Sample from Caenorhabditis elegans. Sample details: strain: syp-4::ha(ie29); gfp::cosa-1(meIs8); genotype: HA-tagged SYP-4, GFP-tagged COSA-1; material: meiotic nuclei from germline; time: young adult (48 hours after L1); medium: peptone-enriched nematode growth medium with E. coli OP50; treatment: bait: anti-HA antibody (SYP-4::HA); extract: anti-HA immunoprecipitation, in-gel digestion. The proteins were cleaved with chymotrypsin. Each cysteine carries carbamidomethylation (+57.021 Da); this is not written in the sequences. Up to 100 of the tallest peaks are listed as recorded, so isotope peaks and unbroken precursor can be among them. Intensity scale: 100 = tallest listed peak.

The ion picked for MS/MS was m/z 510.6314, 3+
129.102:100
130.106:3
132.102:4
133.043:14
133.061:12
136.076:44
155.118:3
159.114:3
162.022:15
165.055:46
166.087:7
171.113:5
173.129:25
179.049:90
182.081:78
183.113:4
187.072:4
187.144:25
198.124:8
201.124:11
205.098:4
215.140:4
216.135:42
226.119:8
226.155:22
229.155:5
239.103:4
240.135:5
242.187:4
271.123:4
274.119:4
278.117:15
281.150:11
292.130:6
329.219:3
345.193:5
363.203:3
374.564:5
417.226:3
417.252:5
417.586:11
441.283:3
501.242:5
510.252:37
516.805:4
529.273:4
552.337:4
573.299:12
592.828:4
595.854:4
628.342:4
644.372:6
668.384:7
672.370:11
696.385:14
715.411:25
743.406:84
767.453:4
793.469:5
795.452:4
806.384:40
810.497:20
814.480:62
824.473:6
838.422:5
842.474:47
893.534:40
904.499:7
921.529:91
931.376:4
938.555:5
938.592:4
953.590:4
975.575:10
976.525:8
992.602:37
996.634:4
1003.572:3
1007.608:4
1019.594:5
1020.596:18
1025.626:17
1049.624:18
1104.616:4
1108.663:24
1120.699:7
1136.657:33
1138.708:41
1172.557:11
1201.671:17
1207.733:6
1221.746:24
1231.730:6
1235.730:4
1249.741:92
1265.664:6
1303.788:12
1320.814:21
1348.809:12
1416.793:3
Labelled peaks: 136.08 -> imm(Y), 173.13 -> a2, 182.08 -> y1, 183.11 -> b2-18, 201.12 -> b2, 281.15 -> y2, 329.22 -> b3, 441.28 -> int SKPK, 552.34 -> b11-18^2+, 592.83 -> y11-17^2+, 953.59 -> b9, 976.53 -> y9, 1007.61 -> b10-17, 1104.62 -> y10, 1201.67 -> y11, 1221.75 -> a12, 1231.73 -> b12-18, 1249.74 -> b12, 1320.81 -> a13, 1348.81 -> b13, 1416.79 -> y13
Peptide: ISKPKGSVRAPQVY (firm, 99%)
Modifications: none | Formula: C69H116N20O19 | Calculated mass: 1528.8726 Da | Precursor mass error: -0.1 ppm | Matched intensity: 23% | Bonds covered: 8 of 13 | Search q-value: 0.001 | Measured neutral mass: 1528.872 Da | Specificity: one end was not made by the enzyme | Residues whose order the peaks leave open: G6-R9, A10-Q12